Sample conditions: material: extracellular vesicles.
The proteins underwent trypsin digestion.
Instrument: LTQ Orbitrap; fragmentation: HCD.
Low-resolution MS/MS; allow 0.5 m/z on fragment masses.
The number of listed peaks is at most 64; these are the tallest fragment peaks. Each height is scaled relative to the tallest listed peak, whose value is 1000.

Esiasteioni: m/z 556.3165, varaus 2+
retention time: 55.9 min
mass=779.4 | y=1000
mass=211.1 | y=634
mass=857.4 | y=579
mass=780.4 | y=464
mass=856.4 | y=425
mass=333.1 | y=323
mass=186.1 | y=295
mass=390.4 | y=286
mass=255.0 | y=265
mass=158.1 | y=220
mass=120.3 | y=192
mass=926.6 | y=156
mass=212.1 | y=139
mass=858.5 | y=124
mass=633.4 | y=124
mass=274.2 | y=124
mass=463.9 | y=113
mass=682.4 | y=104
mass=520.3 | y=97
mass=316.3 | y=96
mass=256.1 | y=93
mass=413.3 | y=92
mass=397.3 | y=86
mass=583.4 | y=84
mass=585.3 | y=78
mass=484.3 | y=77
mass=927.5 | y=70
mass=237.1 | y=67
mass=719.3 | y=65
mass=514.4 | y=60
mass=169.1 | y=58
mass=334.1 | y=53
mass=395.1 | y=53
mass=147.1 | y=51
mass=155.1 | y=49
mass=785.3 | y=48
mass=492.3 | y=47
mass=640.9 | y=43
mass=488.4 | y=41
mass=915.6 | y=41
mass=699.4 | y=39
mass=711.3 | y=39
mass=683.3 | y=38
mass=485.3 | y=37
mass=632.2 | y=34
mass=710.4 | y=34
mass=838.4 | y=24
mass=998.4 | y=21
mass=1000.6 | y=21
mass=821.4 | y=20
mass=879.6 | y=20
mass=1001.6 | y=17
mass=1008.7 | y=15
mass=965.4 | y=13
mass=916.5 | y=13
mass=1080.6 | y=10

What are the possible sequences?
NAFPVVSHLK, confident

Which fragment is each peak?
{"779.4": "y7", "780.4": "y7 13C", "333.1": "b3", "186.1": "b2", "390.4": "y7(2+)", "158.1": "a2", "120.3": "F immonium", "926.6": "y8", "463.9": "y8(2+)", "682.4": "y6", "316.3": "b3-17", "413.3": "b4-17", "397.3": "y3", "583.4": "y5", "484.3": "y4", "927.5": "y8 13C", "169.1": "b2-17", "147.1": "y1", "683.3": "y6 13C"}

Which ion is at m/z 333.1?
That peak, m/z 333.1, is b3: the first 3 residues (NAF), charge 1+.

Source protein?
Heterochromatin protein 1-binding protein 3 (hp1bp3, A0A8M1NV21), residues 343 to 352.

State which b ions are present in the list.
b2 and b3.

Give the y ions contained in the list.
y1, y3, y4, y5, y6, y7 and y8.